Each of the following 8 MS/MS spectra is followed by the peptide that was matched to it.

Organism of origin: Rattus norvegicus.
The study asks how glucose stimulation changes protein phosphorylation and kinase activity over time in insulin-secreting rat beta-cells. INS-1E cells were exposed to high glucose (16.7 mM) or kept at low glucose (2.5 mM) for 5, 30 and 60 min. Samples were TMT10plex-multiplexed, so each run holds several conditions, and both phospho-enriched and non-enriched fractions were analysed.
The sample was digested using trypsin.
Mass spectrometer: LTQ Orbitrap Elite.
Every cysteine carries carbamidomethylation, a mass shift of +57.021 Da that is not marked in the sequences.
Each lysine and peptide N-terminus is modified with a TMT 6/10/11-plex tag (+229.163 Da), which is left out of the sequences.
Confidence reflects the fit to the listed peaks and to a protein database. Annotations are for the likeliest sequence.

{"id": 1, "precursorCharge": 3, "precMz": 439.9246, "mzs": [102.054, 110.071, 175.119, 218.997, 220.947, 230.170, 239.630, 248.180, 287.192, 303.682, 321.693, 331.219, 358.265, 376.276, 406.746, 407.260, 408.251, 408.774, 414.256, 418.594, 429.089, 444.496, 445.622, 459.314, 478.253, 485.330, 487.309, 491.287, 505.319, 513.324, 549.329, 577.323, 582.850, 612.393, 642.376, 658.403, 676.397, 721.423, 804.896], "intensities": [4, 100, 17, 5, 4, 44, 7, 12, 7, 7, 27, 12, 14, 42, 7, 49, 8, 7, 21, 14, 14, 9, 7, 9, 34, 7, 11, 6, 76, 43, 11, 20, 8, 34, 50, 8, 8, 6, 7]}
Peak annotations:
102.05,immonium E
110.07,immonium H
230.17,tag ion
321.69,y3++
331.22,b1
358.27,y1-H2O
376.28,y1
414.26,b2-CH4SO
418.59,precursor-CH4SO+++
478.25,b2
487.31,y2-H2O
505.32,y2
513.32,b3-CH4SO
549.33,a3
577.32,b3
612.39,b4-CH4SO
642.38,y3
676.40,b4
Leading candidate: TM[+15.9949]VVHEK (confident, 99%)
Elemental formula: C52[13C]8H102N12[15N]2O16S; Precursor error: -0.6 ppm; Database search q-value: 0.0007; Precursor neutral mass: 1316.752 Da

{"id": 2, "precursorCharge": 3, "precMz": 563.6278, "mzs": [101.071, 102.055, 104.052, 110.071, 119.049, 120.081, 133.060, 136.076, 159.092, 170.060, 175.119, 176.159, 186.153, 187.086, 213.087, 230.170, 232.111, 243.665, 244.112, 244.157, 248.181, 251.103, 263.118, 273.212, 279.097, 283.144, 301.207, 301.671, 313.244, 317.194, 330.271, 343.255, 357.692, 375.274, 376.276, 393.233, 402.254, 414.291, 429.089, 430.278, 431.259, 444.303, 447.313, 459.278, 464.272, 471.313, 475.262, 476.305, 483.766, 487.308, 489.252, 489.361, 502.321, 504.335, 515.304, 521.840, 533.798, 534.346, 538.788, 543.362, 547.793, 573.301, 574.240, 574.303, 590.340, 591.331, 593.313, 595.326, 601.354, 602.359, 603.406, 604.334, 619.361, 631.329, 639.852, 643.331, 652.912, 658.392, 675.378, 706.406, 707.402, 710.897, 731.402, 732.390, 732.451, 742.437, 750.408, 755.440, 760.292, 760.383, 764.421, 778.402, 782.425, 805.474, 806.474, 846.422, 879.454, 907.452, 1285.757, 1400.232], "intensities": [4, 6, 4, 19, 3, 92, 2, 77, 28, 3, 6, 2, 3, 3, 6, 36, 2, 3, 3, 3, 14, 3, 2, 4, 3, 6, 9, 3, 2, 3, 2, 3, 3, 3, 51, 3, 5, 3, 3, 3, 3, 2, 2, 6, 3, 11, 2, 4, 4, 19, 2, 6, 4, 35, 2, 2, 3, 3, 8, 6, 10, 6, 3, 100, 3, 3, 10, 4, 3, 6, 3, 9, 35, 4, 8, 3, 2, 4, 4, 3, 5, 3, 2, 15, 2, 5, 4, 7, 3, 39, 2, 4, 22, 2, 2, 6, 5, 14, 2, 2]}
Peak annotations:
101.07,immonium Q
120.08,immonium F
136.08,immonium Y
159.09,immonium W
230.17,tag ion
244.16,y2-NH3++
251.10,internal YD-CO
273.21,a1
279.10,internal YD
301.21,b1
301.67,y3-NH3++
376.28,y1
402.25,b2
459.28,b3
487.31,y2-NH3
504.34,y2
574.30,b4
601.35,y3-H2O
619.36,y3
732.39,a5
760.38,b5
764.42,y4-H2O
782.43,y4
879.45,a6
907.45,b6
Leading candidate: ATGDWFYDQK (confident, 99%)
Elemental formula: C73[13C]8H115N15[15N]2O22; Precursor error: +0.2 ppm; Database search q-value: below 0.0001; Protein: Synaptotagmin-like protein 4 (Sytl4, Q8VHQ7); Residues: 114-123; Precursor neutral mass: 1687.862 Da

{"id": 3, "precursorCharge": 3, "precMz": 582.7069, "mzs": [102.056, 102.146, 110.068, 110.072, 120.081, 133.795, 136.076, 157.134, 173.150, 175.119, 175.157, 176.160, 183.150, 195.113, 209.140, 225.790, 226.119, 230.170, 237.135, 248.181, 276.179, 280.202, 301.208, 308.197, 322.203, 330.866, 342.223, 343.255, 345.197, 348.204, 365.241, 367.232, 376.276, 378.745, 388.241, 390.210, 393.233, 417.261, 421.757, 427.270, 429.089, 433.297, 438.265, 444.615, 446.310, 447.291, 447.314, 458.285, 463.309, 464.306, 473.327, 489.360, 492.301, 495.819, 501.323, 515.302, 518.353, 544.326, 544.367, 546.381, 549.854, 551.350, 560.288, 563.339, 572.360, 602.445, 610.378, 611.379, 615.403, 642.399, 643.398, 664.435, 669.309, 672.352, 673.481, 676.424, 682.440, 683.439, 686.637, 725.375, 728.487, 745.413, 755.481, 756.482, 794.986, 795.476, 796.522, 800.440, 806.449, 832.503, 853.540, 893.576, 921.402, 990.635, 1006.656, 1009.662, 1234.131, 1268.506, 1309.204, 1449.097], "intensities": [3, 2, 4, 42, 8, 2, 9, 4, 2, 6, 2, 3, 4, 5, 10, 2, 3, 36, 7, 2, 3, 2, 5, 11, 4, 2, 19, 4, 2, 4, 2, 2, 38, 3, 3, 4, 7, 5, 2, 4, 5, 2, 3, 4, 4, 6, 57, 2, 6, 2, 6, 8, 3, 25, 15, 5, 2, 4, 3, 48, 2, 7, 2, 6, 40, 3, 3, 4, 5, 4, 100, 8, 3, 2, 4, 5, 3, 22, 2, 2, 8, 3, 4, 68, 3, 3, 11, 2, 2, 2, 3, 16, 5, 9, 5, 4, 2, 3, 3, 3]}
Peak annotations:
110.07,immonium H
195.11,internal PP
209.14,internal HV-CO
230.17,tag ion
237.14,internal HV
301.21,b1
308.20,internal LPP
342.22,y4++
348.20,internal PLH
376.28,y1
388.24,b2
447.29,y6++
447.31,y2
473.33,a3
495.82,y7++
501.32,b3
544.33,internal PPLHV
544.37,a4
546.38,y3
572.36,b4
615.40,a5
643.40,b5
683.44,y4
728.49,a6
756.48,b6
796.52,y5
853.54,b7
893.58,y6
990.64,y7
Leading candidate: ASLAALPPLHVAK (confident, 99%)
Elemental formula: C76[13C]8H142N18[15N]2O19; Precursor error: +1.1 ppm; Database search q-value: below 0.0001; Precursor neutral mass: 1745.099 Da

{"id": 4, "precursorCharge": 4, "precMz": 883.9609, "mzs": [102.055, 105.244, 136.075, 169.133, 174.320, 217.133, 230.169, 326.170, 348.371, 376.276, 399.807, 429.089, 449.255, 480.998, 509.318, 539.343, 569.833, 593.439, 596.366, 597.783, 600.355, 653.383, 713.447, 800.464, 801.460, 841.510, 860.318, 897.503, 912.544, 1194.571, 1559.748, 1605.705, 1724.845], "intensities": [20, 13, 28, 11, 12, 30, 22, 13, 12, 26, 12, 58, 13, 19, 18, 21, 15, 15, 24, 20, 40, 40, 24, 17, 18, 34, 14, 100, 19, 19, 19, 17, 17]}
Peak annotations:
102.06,immonium E
136.08,immonium Y
230.17,tag ion
376.28,y1
449.26,y6++
539.34,y2
596.37,y3
600.36,b4
653.38,y4
713.45,b5
800.46,y5
841.51,b6
897.50,y6
912.54,b7
Leading candidate: VAAELQAGTCYINNYNVSPVELPFGGYK (fairly confident, 90%)
Elemental formula: C155[13C]8H248N36[15N]2O47S; Precursor error: +0.9 ppm; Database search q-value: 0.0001; Protein: 4-trimethylaminobutyraldehyde dehydrogenase (Aldh9a1, Q9JLJ3); Residues: 434-461; Precursor neutral mass: 3531.814 Da

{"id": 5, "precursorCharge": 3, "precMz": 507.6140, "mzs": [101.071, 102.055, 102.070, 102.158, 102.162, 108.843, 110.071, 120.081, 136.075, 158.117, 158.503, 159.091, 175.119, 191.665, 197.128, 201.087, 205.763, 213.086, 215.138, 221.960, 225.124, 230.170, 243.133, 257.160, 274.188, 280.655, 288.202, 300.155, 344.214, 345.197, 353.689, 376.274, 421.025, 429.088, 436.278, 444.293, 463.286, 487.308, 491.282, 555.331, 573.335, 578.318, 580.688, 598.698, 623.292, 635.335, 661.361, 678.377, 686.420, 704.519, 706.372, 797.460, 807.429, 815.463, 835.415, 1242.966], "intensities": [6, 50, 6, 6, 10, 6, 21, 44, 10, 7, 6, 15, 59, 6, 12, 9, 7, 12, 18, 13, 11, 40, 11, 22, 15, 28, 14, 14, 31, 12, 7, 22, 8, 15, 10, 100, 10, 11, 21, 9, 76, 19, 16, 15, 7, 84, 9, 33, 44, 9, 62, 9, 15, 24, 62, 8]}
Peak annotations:
102.06,immonium E
120.08,immonium F
175.12,y1
201.09,internal AE
215.14,internal EL-CO
225.12,internal EL-H2O
230.17,tag ion
243.13,internal EL
257.16,y2-NH3
274.19,y2
300.16,internal LEG
344.21,b1
444.29,y4
463.29,a2
491.28,b2
555.33,y5-H2O
573.34,y5
578.32,b3
635.34,b4
678.38,a5
686.42,y6
706.37,b5
815.46,y7
835.42,b6
Leading candidate: NFSGAELEGLVR (confident, 99%)
Elemental formula: C64[13C]4H110N17[15N]O21; Precursor error: +0.3 ppm; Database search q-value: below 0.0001; Precursor neutral mass: 1519.820 Da

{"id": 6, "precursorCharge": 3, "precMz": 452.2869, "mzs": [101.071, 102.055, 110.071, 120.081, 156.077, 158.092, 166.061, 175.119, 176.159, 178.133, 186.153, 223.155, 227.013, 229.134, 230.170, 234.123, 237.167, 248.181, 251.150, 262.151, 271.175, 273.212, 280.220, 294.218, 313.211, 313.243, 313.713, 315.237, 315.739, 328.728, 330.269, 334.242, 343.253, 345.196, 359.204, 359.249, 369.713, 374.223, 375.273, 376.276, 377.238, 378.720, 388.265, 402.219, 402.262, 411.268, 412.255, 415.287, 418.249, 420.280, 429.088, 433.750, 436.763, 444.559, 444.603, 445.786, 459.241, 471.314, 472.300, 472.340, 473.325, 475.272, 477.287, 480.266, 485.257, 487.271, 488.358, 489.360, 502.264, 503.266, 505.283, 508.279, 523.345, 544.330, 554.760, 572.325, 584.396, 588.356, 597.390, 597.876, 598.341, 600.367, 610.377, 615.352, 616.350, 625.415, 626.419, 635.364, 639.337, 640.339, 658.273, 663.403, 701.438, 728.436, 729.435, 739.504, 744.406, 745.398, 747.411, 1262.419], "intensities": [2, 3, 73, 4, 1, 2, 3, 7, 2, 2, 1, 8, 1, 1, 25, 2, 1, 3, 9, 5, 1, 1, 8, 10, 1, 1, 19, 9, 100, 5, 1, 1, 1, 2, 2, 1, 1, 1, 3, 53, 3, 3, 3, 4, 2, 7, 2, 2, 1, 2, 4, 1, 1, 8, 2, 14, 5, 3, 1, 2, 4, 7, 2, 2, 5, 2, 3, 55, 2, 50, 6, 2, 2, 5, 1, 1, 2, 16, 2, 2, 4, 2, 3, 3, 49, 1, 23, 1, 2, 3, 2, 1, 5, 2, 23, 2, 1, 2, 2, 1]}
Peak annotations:
110.07,immonium H
223.16,internal IH-CO
230.17,tag ion
251.15,internal IH
313.71,y3++
345.20,b1
359.25,y1-NH3
374.22,a2
376.28,y1
402.22,b2
433.75,b6++
475.27,a3
485.26,b3-H2O
489.36,y2
503.27,b3
588.36,a4
598.34,b4-H2O
616.35,b4
626.42,y3
701.44,a5
729.44,b5
739.50,y4
Leading candidate: DGTIIHLK (confident, 99%)
Elemental formula: C56[13C]8H109N13[15N]2O16; Precursor error: +0.2 ppm; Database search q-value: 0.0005; Protein: Tyrosine-protein phosphatase non-receptor type 6 (Ptpn6, P81718); Residues: 92-99; Precursor neutral mass: 1353.839 Da

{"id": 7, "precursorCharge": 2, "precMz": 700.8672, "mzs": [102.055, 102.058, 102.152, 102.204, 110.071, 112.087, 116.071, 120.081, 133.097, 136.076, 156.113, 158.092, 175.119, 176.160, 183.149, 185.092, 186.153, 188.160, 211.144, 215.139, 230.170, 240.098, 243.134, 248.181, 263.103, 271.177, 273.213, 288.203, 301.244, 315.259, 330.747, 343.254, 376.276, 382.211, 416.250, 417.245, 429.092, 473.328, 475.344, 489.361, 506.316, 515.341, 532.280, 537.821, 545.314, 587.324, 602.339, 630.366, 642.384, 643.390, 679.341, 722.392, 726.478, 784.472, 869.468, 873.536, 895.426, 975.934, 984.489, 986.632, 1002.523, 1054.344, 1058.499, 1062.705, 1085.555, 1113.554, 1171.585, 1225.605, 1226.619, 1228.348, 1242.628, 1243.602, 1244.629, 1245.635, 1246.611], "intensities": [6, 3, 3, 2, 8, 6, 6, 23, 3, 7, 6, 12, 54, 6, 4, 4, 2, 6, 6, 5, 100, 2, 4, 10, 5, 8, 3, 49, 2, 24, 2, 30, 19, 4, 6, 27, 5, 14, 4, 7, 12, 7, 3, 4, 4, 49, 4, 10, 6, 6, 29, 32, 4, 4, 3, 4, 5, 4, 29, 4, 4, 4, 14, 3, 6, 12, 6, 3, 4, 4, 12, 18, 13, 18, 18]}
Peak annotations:
102.06,immonium E
112.09,immonium R-NH3
120.08,immonium F
136.08,immonium Y
158.09,y1-NH3
175.12,y1
215.14,internal EI-CO
230.17,tag ion
243.13,internal EI
263.10,internal DF
271.18,y2-NH3
288.20,y2
315.26,a1
343.25,b1
417.25,y3
506.32,b2
679.34,y5
722.39,b4
869.47,b5
895.43,y7
984.49,b6
1226.62,b8
Leading candidate: LYTDFDEIR (confident, 99%)
Elemental formula: C61[13C]4H98N13[15N]O20; Precursor error: +0.9 ppm; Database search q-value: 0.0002; Protein: Dynamin-1-like protein (Dnm1l, O35303); Residues: 113-121; Precursor neutral mass: 1399.720 Da

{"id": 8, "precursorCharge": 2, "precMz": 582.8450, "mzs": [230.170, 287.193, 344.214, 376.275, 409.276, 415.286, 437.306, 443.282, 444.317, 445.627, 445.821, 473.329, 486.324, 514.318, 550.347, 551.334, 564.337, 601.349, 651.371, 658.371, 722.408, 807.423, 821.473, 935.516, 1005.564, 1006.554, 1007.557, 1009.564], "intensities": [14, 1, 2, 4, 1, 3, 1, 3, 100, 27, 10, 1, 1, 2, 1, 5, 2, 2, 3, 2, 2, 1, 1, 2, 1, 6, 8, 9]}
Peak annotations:
230.17,tag ion
287.19,b1
344.21,b2
376.28,y1
415.29,a3
443.28,b3
486.32,a4
514.32,b4
564.34,y3
601.35,b5
651.37,y4
658.37,b6
722.41,y5
821.47,y6
Leading candidate: GGVASGMK (fairly confident, 90%)
Elemental formula: C44[13C]8H91N11[15N]2O14S; Precursor error: +1.4 ppm; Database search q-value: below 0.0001; Precursor neutral mass: 1163.675 Da